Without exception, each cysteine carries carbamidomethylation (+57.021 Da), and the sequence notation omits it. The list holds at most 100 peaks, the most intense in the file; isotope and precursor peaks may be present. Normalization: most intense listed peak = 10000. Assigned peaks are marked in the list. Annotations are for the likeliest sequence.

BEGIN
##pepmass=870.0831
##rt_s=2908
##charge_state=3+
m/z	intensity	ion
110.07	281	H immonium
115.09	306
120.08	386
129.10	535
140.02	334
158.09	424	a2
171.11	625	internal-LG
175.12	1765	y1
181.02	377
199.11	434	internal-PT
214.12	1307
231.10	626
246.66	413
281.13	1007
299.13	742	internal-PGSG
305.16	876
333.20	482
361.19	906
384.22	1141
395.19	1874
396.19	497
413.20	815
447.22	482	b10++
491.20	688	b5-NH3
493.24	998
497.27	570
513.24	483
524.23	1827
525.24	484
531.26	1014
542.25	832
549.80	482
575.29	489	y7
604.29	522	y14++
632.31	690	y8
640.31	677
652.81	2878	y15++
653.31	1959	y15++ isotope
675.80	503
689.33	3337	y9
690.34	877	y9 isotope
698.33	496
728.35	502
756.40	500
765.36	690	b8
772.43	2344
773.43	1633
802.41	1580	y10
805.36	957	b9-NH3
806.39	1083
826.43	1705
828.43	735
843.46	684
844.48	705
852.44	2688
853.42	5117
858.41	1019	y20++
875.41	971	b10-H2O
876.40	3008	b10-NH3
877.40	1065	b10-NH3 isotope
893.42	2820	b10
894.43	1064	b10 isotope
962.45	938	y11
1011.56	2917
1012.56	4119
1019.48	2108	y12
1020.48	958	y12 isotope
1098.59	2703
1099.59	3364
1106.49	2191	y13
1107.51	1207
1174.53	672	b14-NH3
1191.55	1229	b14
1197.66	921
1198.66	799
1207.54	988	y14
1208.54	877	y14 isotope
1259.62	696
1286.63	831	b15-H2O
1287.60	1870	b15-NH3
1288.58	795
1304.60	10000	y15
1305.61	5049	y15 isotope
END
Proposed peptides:
  QGQGHGSLGAPGSGLPTSGCLGGAGGSGAR, highly likely
Modifications: only the fixed ones
Calculated monoisotopic mass: 2607.2208 Da
Mass error: +2.6 ppm
Intensity explained: 51%
Backbone bonds with an ion: 13 of 29
From protein: guanylate cyclase (TGME49_254370, S8GT16)
Position in protein: 1370-1399
Neutral mass: 2607.227 Da

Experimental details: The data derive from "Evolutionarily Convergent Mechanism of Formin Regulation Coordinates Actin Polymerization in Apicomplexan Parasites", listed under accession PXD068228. Sample organism: Toxoplasma gondii ME49. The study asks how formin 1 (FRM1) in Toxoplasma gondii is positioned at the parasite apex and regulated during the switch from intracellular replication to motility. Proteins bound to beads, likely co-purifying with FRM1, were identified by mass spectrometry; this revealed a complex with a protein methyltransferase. Recorded for this sample: strain: ME49; extract: in-gel tryptic digest. Digestion of the proteins employed trypsin. Instrument for these spectra: Orbitrap Eclipse.